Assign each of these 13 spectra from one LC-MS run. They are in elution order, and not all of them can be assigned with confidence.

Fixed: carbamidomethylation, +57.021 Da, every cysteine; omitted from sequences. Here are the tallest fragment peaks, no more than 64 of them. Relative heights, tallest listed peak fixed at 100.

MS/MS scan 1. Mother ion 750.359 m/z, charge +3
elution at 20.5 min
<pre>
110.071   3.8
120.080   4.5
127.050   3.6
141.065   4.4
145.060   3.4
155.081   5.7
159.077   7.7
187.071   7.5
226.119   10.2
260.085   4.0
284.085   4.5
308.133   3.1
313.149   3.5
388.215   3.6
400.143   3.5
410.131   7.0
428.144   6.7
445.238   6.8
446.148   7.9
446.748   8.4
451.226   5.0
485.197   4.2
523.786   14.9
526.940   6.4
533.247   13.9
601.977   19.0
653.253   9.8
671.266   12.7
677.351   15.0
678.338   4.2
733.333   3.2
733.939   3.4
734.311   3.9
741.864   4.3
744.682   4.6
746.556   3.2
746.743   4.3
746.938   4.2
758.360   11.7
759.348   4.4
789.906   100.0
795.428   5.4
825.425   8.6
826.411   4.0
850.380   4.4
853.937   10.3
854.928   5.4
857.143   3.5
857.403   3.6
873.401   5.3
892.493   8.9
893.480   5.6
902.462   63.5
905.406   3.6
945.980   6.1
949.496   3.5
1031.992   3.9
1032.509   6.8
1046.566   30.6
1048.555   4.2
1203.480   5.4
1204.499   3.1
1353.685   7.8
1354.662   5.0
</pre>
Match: ADDGSQPELQVDISYNVDRK (unlikely); alternatively ADDGSPQELQVDISYNVDRK (unlikely)
The order of two neighbouring residues is in doubt.
Neutral mass: 2248.055 Da
Marked peaks for the first candidate: y13++ at 789.906, y15++ at 902.462, b7+ at 671.266, int QP at 226.119, b7-H2O+ at 653.253, b5+ at 446.148, a2+ at 159.077, b2+ at 187.071, b5-H2O+ at 428.144, y16++ at 945.980, precursor-NH3+++ at 744.682, b3-H2O+ at 284.085, int DGS at 260.085, y18++ at 1031.992, int GS-H2O at 127.050, int SQP at 313.149, int GS at 145.060

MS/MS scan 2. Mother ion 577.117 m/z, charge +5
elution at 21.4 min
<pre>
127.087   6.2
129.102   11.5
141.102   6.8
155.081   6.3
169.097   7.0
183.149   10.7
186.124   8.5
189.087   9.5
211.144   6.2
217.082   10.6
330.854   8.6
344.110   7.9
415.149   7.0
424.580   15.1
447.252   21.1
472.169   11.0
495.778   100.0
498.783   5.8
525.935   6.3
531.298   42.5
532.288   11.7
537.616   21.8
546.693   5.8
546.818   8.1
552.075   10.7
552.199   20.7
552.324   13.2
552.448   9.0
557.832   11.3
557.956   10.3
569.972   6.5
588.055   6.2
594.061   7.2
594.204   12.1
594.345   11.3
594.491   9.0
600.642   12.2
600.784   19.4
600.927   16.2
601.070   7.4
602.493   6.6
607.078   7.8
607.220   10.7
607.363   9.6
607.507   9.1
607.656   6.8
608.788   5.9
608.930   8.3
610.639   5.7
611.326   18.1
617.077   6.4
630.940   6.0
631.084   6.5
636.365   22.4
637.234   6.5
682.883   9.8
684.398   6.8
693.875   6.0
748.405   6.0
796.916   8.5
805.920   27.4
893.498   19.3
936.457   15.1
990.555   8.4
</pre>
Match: GTGKPSRPSKPTVAMDPIAPPGKPQNPR (probable)
Source protein: Titin (Ttn, A2ASS6); Taxon: Mus musculus; Neutral mass: 2880.549 Da
Marked peaks: y9++ at 495.778, y10++ at 531.298, b16++ at 805.920, y12++ at 636.365, b16+++ at 537.616, y8++ at 447.252, y8+ at 893.498, y5+ at 611.326, y12+++ at 424.580, int PI-CO at 183.149, b14++ at 682.883, y9+++ at 330.854, b16-H2O++ at 796.916, int GK at 186.124, y9+ at 990.555, int AP at 169.097, b18+++ at 607.656, int AP-CO at 141.102, b17+++ at 569.972, int PG at 155.081, int PG-CO at 127.087, int PI at 211.144, b15++ at 748.405, y13++ at 693.875, b10++ at 498.783

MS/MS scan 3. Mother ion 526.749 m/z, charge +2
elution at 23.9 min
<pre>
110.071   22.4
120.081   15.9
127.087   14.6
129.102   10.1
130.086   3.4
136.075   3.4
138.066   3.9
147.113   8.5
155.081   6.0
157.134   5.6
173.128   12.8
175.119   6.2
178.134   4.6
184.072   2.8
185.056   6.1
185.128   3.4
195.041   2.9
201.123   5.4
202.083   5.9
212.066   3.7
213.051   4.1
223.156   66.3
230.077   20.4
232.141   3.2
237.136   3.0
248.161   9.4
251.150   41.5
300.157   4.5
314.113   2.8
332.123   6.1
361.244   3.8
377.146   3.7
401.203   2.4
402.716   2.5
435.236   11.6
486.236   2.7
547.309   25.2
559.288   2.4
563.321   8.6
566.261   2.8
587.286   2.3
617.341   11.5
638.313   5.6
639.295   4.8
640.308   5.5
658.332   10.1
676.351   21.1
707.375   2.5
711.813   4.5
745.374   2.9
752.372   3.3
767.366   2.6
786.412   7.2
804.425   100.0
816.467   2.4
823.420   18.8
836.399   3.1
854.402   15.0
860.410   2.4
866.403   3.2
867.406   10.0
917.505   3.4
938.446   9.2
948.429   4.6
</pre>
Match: DNLDFETAK (probable)
Neutral mass: 1051.483 Da
Marked peaks: b2+ at 230.077, y7+ at 823.420, immonium F at 120.081, y1-H2O+ at 129.102, y1+ at 147.113, a2+ at 202.083, y2-NH3+ at 201.123, b2-NH3+ at 213.051, b2-H2O+ at 212.066, y1-NH3+ at 130.086

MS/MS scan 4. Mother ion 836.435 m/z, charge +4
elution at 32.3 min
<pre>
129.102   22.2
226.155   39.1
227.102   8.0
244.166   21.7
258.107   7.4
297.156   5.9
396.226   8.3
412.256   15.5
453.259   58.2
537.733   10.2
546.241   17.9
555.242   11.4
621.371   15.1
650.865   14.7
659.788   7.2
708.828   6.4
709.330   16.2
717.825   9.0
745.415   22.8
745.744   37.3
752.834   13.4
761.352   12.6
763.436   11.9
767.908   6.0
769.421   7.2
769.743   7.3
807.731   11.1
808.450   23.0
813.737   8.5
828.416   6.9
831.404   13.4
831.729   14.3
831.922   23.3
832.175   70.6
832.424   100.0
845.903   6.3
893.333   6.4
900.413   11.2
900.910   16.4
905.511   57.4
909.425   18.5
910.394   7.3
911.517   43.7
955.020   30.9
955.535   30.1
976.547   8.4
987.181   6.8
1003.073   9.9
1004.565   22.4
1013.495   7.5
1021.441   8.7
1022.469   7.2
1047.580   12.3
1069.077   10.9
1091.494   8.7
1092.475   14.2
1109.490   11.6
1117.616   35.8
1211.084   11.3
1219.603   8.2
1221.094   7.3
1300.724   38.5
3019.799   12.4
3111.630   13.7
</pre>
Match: QEQHEEEKAPEVSPAQPKPGVAAPPEVAPAPK (probable)
Source protein: Protein PRRC2C (Prrc2c, Q3TLH4); Taxon: Mus musculus; Neutral mass: 3341.711 Da
Marked peaks: precursor-NH3++++ M+1 at 832.424, precursor-NH3++++ at 832.175, y9++ at 453.259, y9+ at 905.511, y19++ at 911.517, y2-H2O+ at 226.155, y14+ at 1300.724, y23+++ M+1 at 745.744, y23++ at 1117.616, y20++ at 955.020, precursor-H2O++++ at 831.922, y8+ at 808.450, y23+++ at 745.415, y21++ at 1004.565, y1-H2O+ at 129.102, y2+ at 244.166, b16++ at 909.425, b9-H2O++ at 546.241, b16-NH3++ at 900.910, y4+ at 412.256, y14++ at 650.865, b9-NH3+ at 1092.475, b13-NH3++ at 752.834, b13++ at 761.352, y11+ at 1047.580, y16++ at 763.436, b9+ at 1109.490, b9++ at 555.242, b23-NH3++ at 1211.084, b16-H2O++ at 900.413, y22++ at 1069.077, b12++ at 717.825, b9-H2O+ at 1091.494, b8-NH3+ at 1021.441, y10+ at 976.547, y8-NH3++ at 396.226, b23++ at 1219.603, int PE at 227.102, b18-NH3++ at 1013.495, b2+ at 258.107, b11-NH3++ at 659.788, b12-H2O++ at 708.828, b7-NH3+ at 893.333, int PAQ at 297.156

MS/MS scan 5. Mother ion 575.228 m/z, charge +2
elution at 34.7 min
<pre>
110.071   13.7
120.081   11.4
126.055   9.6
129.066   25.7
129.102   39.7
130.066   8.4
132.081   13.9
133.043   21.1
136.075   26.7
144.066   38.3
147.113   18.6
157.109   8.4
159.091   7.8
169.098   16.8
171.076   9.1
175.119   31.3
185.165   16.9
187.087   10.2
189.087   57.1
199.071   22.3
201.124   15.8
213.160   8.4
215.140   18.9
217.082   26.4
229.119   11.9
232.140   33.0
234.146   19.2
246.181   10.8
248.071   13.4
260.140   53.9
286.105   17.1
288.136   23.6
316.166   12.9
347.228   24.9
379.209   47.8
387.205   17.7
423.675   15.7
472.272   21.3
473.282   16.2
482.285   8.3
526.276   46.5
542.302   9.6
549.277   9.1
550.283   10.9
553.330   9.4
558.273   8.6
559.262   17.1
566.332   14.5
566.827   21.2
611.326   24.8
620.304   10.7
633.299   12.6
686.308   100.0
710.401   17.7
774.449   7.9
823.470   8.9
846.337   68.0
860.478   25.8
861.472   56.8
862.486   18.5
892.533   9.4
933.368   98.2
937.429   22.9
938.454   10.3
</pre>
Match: DTSCCFFGR (confident)
Source protein: Solute carrier family 4 (anion exchanger), member 1, adaptor protein (Slc4a1ap, E9PX68); Taxon: Mus musculus; Neutral mass: 1148.441 Da
Marked peaks: y5+ at 686.308, y7+ at 933.368, y6+ at 846.337, a2+ at 189.087, y3+ at 379.209, y4+ at 526.276, y2+ at 232.140, y1+ at 175.119, b2+ at 217.082, b2-H2O+ at 199.071, immonium C(cam) at 133.043, b3-H2O+ at 286.105, y6++ at 423.675, immonium F at 120.081, y1-H2O+ at 157.109

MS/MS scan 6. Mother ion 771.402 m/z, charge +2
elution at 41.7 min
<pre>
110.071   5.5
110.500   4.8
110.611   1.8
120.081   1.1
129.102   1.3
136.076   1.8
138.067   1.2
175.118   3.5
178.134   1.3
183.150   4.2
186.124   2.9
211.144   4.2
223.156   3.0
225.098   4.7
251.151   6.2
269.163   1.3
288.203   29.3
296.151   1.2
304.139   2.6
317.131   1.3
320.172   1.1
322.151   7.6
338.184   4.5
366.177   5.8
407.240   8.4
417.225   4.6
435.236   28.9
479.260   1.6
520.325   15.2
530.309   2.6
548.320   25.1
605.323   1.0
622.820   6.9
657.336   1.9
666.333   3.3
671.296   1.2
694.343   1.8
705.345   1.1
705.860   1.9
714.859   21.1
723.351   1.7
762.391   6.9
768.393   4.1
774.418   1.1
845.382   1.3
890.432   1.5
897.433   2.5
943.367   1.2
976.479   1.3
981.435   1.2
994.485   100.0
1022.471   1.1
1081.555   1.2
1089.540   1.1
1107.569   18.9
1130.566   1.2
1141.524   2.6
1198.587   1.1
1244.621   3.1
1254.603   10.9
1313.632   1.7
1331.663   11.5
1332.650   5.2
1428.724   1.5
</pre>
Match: IPSHLPEYTTDLR (confident)
Source protein: Slit homolog 3 protein (Slit3, Q9WVB4); Taxon: Mus musculus; Neutral mass: 1540.789 Da
Marked peaks: y8+ at 994.485, y2+ at 288.203, b4+ at 435.236, b5+ at 548.320, y12++ at 714.859, y9+ at 1107.569, a5+ at 520.325, y11+ at 1331.663, b11+ at 1254.603, a4+ at 407.240, int PSH at 322.151, y10++ at 622.820, precursor-H2O++ at 762.391, int HL at 251.151, immonium H at 110.071, int SH at 225.098, b4-H2O+ at 417.225, int SHL at 338.184, a2+ at 183.150, b2+ at 211.144, y6+ at 768.393, y1+ at 175.118, y11++ at 666.333, y10+ at 1244.621, int HL-CO at 223.156, b5-H2O+ at 530.309, int PSH-H2O at 304.139, y7+ at 897.433, y12-H2O++ at 705.860, y11-H2O++ at 657.336, immonium Y at 136.076, y12+ at 1428.724, y8-H2O+ at 976.479, b7+ at 774.418, int SHL-H2O at 320.172, y5+ at 605.323

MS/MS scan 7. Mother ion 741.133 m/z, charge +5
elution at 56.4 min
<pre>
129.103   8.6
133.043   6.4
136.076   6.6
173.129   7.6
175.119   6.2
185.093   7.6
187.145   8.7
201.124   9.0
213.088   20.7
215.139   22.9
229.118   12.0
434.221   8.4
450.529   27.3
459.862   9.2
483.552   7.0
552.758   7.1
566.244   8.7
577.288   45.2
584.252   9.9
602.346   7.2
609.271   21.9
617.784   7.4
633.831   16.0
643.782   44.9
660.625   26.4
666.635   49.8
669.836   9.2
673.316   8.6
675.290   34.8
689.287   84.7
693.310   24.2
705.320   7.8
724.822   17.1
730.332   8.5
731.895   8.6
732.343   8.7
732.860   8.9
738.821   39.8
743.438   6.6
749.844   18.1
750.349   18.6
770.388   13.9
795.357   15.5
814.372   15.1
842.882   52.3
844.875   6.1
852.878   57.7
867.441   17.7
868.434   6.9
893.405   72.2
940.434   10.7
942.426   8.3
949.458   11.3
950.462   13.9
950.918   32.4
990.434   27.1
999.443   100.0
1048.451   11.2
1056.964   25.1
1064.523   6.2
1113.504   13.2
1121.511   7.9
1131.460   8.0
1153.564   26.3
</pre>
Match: MDLSHPVHADNCVLDPDTGECWREPPAYTYR (confident)
Source protein: Prolyl 3-hydroxylase 3 (P3h3, Q8CG70); Taxon: Mus musculus; Neutral mass: 3700.629 Da
Marked peaks: y16++ at 999.443, b12++ at 689.287, y14++ at 893.405, b15++ at 852.878, y13++ at 842.882, y16+++ at 666.635, b13++ at 738.821, y15++ at 950.918, y16-H2O++ at 990.434, y17++ at 1056.964, b11++ at 609.271, int DP at 213.088, y11++ M+1 at 750.349, y11++ at 749.844, y7+ at 867.441, b14++ at 795.357, y12++ at 814.372, y6+ at 770.388, y18++ at 1113.504, int DL at 229.118, y17-NH3++ at 1048.451, b5+ at 584.252, y10++ at 669.836, b12+++ at 459.862, int LS at 201.124, b5-H2O+ at 566.244, y7++ at 434.221, int DP-CO at 185.093, int LS-CO at 173.129, immonium Y at 136.076, immonium C(cam) at 133.043, y1+ at 175.119

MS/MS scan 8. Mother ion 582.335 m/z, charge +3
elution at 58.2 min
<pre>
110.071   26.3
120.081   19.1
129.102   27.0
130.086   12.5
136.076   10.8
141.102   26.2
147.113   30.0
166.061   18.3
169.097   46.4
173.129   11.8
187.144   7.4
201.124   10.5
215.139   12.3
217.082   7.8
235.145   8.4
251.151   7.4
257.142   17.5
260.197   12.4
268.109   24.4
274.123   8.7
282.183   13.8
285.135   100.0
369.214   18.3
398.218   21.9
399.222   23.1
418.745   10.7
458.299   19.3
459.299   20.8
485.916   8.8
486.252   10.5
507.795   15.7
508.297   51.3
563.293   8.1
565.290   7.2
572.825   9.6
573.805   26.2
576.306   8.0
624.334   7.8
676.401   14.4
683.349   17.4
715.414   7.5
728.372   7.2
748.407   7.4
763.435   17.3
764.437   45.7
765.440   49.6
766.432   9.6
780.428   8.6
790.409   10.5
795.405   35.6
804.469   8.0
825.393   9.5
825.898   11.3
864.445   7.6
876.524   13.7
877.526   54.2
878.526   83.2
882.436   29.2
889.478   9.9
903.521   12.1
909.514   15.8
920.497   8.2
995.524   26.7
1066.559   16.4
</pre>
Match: KMNLHLVLIEELHR (probable)
Source protein: Exocyst complex component 4 (Exoc4, O35382); Taxon: Mus musculus; Neutral mass: 1743.983 Da
Marked peaks: immonium H at 110.071, b6++ at 369.214, y5+ at 683.349, y7+ at 909.514, b7++ at 418.745, b5+ at 624.334
Likely co-fragmented peptide: FHISAFPTLK/2 at m/z 580.83, with y1+ at 147.113, y2+ at 260.197, b2+ at 285.135, b3+ at 398.218, y4+ at 458.299, y6+ at 676.401, y7+ at 763.435, y8+ at 876.524

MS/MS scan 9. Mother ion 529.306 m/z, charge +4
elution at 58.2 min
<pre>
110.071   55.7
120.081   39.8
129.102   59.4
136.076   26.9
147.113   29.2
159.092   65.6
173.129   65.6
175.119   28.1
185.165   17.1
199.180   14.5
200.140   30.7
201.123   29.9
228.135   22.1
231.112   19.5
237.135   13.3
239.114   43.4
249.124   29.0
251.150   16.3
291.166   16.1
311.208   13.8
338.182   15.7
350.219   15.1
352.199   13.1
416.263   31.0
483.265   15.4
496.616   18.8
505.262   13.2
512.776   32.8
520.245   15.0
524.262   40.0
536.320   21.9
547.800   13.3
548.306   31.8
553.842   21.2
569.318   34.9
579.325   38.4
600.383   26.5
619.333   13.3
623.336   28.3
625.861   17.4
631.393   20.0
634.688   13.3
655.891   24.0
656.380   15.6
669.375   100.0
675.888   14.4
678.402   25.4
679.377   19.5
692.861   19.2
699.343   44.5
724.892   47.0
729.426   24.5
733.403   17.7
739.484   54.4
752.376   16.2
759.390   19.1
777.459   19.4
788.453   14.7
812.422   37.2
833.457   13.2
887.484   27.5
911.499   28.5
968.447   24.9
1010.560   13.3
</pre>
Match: VLHVSLQSLLHKEESLGPK (confident)
Source protein: Exosome complex exonuclease RRP42 (Exosc7, Q9D0M0); Taxon: Mus musculus; Neutral mass: 2113.195 Da
Marked peaks: y12++ at 669.375, y1-H2O+ at 129.102, immonium H at 110.071, y13-NH3++ at 724.892, y10++ at 569.318, y9++ at 512.776, y1+ at 147.113, y8+ at 887.484, b5+ at 536.320, b6-H2O+ at 631.393, b7+ at 777.459, y7+ at 759.390, y13++ at 733.403, y11++ at 625.861, a2+ at 185.165, b3+ at 350.219, y17+++ at 634.688, y15++ at 833.457

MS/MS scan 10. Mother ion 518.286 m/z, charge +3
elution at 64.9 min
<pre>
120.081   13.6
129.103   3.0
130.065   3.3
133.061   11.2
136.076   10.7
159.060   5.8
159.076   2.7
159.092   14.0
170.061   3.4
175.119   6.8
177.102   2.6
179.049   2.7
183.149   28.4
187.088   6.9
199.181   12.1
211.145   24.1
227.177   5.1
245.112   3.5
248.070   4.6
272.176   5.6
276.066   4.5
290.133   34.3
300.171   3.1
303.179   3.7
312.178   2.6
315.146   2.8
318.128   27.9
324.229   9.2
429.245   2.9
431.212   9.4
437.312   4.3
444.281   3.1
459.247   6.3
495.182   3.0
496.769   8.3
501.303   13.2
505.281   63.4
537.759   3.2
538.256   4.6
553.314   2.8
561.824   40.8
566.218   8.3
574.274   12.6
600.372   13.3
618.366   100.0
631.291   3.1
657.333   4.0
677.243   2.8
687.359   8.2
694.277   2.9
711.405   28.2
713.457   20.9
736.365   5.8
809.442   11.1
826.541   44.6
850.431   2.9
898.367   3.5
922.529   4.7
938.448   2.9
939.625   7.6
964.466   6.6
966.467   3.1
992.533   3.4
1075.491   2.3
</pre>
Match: MWLLPVRPQEAGR (confident)
Source protein: Dystonin (Dst, Q91ZU6); Taxon: Mus musculus; Neutral mass: 1551.836 Da
Marked peaks: y11++ at 618.366, y9++ at 505.281, y10++ at 561.824, a2+ at 290.133, int LP-CO at 183.149, y12++ at 711.405, b2+ at 318.128, int LP at 211.145, immonium W at 159.092, int LL-CO at 199.181, b3+ at 431.212, int LLP at 324.229, y9-NH3++ at 496.769, y1+ at 175.119, int WL-CO at 272.176, int LL at 227.177, y6+ at 657.333, y3+ at 303.179, y9-NH3+ at 992.533, int WL at 300.171, y10-NH3++ at 553.314
Likely co-fragmented peptide: ITDVIIGFQACCR/3 at m/z 518.26, with y3+ at 495.182, y4+ at 566.218, y5+ at 694.277, y7+ at 898.367

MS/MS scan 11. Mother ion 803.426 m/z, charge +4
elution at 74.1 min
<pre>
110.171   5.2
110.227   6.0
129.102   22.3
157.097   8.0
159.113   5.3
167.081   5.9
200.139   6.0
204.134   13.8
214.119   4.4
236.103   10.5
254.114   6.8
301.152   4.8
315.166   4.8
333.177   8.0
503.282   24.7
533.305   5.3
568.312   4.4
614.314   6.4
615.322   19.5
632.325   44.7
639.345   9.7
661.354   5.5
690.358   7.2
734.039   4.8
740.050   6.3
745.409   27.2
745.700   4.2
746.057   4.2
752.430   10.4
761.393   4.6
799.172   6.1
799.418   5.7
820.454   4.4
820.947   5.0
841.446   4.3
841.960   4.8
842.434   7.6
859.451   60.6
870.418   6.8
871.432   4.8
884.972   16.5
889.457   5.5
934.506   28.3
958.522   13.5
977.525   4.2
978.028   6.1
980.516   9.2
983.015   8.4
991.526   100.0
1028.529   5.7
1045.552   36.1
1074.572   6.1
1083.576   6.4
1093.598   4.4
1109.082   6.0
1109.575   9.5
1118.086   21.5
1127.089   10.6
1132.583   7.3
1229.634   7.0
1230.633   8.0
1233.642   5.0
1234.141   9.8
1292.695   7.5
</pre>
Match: GDKPGLAIGGNIQAPHLEVNPSSVNIEGLEGK (confident)
Source protein: AHNAK nucleoprotein (Ahnak, E9Q616); Taxon: Mus musculus; Neutral mass: 3209.675 Da
Marked peaks: b20++ at 991.526, y8+ at 859.451, y6+ at 632.325, y10+ at 1045.552, b19++ at 934.506, y7+ at 745.409, y5+ at 503.282, y1-H2O+ at 129.102, b23-H2O++ at 1118.086, y12++ at 615.322, b18++ at 884.972, y2+ at 204.134, y9+ at 958.522, b23++ at 1127.089, b8+ at 752.430, b25++ M+1 at 1234.141, b7+ at 639.345, b11+ at 980.516, b20-NH3++ at 983.015, y3+ at 333.177, y12+ M+1 at 1230.633, y8-NH3+ at 842.434, b14+ at 1292.695, y11+ at 1132.583, int PHLEVN at 690.358, y12+ at 1229.634, b22++ at 1083.576, y6-H2O+ at 614.314, b22-H2O++ at 1074.572, precursor-NH3++++ at 799.172, precursor-NH3++++ M+1 at 799.418, y10-NH3+ at 1028.529, b20+++ at 661.354, b25++ at 1233.642, y3-H2O+ at 315.166, b3+ at 301.152, b17++ at 820.454, int VN at 214.119, b6+ at 568.312, b12+ at 1093.598, y8-H2O+ at 841.446

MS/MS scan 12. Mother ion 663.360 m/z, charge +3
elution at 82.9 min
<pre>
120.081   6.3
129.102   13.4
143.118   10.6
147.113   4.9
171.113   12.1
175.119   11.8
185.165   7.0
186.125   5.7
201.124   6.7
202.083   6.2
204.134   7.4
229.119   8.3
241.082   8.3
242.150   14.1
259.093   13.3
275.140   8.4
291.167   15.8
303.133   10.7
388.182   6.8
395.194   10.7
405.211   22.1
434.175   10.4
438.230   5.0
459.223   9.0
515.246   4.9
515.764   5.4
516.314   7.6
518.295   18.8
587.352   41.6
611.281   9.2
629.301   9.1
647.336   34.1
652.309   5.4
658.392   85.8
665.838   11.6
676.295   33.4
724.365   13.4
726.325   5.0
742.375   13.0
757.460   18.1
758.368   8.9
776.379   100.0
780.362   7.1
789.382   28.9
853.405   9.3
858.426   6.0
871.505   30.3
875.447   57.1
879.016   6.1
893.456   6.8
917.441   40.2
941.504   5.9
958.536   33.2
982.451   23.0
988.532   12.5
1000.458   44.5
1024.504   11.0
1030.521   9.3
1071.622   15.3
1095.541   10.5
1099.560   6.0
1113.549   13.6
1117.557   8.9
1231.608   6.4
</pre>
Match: KMDDSVLQLSNVAAELVR (probable)
Source protein: Sorting nexin-33 (Snx33, Q4VAA7); Taxon: Mus musculus; Neutral mass: 1987.058 Da
Marked peaks: y6+ at 658.392, y5+ at 587.352, b8+ at 917.441, b6+ at 676.295, y9+ at 958.536, y8+ at 871.505, b7+ at 789.382, y7+ at 757.460, y10+ at 1071.622, int VAA at 242.150, y1+ at 175.119, b12++ at 665.838, b7++ at 395.194, b9+ at 1030.521, b8++ at 459.223, b10+ at 1117.557, y4+ at 516.314, b11+ at 1231.608, b10-H2O+ at 1099.560, y9-NH3+ at 941.504, b9++ at 515.764
Likely co-fragmented peptide: VAGTGEGGLEELVEELNSGK/3 at m/z 663.33, with y1+ at 147.113, b2+ at 171.113, y2+ at 204.134, y3+ at 291.167, y4+ at 405.211, b6+ at 515.246, y5+ at 518.295, y6+ at 647.336, b9+ at 742.375, y7+ at 776.379, y8+ at 875.447, y9+ at 988.532, b11+ at 1000.458, b12+ at 1113.549

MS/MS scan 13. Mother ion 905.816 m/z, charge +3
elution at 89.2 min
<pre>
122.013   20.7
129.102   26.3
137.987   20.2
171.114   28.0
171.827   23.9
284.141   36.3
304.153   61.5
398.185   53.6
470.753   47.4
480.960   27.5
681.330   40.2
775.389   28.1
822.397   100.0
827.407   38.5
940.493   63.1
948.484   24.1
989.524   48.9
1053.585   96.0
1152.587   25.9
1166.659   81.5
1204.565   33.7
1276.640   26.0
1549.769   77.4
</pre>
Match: KEPLGACAIIIPWNYPLMMLAWK (probable)
Source protein: Mitochondrial 10-formyltetrahydrofolate dehydrogenase (Aldh1l2, Q8K009); Taxon: Mus musculus; Neutral mass: 2714.426 Da
Marked peaks: b10+ at 1053.585, b11+ at 1166.659, y12+ at 1549.769, b9+ at 940.493, int PWN at 398.185, y8+ at 989.524, b9++ at 470.753, b8+ at 827.407, int PW at 284.141, y12++ at 775.389, int LG at 171.114, y1-H2O+ at 129.102, b22-NH3++ at 1276.640, y9+ at 1152.587

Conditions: The sample analysed here came from Mus musculus. Conditions of this sample: material: primary myoblasts; genotype: floxed control (Tnf flox); time: 2 days differentiation; extract: nuclear protein fraction. For digestion, trypsin was used. Fragment spectra were generated by HCD and measured on Orbitrap Exploris 480.